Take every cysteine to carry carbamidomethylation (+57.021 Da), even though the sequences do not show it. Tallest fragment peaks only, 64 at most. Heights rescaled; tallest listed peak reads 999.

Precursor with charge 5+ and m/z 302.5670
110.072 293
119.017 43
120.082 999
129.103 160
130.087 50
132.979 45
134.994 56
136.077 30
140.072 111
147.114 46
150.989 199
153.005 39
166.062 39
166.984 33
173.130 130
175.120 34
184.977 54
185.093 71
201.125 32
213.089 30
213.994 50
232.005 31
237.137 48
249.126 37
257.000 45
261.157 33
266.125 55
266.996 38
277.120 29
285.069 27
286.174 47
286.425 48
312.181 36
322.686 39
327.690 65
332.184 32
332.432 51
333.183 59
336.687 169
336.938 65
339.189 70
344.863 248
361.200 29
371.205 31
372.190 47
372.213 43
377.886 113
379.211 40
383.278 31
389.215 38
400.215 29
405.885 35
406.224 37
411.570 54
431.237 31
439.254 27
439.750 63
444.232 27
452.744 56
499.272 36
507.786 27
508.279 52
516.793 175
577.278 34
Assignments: 147.114 (y1 +K); 261.157 (y2 +N); 389.215 (y3 +Q); 327.690 (y5²⁺ +HK); 516.793 (y8²⁺ +HQI); 344.863 (y8³⁺); 377.886 (y9³⁺ +V); 411.570 (y10³⁺ +T); 277.120 (b2 +FE); 129.103 (y1-H2O); 130.087 (y1-NH3); 371.205 (y3-H2O); 372.190 (y3-NH3); 439.750 (y7-NH3²⁺); 508.279 (y8-NH3²⁺); 249.126 (a2); 173.130 (internal TV-CO); 201.125 (internal TV); 237.137 (internal VH); 266.125 (internal HQ); 379.211 (internal HQI); 110.072 (H immonium); 120.082 (F immonium)
Call: FETVHQIHKQNK
How sure: 99%
PTMs: none | Elemental formula: C67H105N21O19 | Theoretical neutral mass: 1507.7896 Da | Share of listed intensity explained: 58% | Bond coverage: 7 of 11 | Protein match: 55 kDa erythrocyte membrane protein (MPP1, Q00013) | Position in protein: 363-374 | Measured neutral mass: 1507.799 Da

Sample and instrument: The analysed material came from Homo sapiens. Digestion was done with trypsin. Fragmentation method: HCD.